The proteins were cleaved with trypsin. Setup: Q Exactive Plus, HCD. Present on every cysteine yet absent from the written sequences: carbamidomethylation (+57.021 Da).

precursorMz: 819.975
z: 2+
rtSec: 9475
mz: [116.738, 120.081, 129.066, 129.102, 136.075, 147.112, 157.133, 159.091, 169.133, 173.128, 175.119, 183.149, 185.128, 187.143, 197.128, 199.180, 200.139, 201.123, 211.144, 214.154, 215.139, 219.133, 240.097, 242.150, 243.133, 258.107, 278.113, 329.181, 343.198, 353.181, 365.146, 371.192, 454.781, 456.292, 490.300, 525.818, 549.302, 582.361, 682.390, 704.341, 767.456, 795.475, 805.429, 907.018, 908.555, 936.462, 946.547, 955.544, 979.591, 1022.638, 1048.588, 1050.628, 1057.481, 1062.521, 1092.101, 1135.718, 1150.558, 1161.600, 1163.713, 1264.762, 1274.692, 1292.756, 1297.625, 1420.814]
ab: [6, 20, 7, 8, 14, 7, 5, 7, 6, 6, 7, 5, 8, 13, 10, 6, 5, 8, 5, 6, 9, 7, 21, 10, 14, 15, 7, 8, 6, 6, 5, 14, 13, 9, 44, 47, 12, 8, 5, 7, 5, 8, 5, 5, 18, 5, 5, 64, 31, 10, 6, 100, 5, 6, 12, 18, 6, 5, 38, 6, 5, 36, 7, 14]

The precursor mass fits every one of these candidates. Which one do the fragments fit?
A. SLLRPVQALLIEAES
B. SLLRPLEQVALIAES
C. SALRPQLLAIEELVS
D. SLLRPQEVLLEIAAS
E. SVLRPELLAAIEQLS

E, namely SVLRPELLAAIEQLS. The b and y ions that match come to 2 for A, 2 for B, 1 for C, 2 for D and 15 for E.

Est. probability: 99%
Assignments: LA-28 internal at 157.133 | LA internal at 185.128 | y2-18 at 201.123 | QL-28 internal at 214.154 | EL-28 internal at 215.139 | y2 at 219.133 | EQ-18 internal at 240.097 | QL internal at 242.150 | EL internal at 243.133 | EQ internal at 258.107 | y3-18 at 329.181 | IEQ-18 internal at 353.181 | IEQ internal at 371.192 | b8^2+ at 454.781 | b4 at 456.292 | b9^2+ at 490.300 | b10^2+ at 525.818 | b11^2+ at 582.361 | b6 at 682.390 | b14^2+ at 767.456 | b7 at 795.475 | b8 at 908.555 | b9 at 979.591 | a10 at 1022.638 | b10 at 1050.628 | a11 at 1135.718 | b11 at 1163.713 | a12 at 1264.762 | b12 at 1292.756 | b13 at 1420.814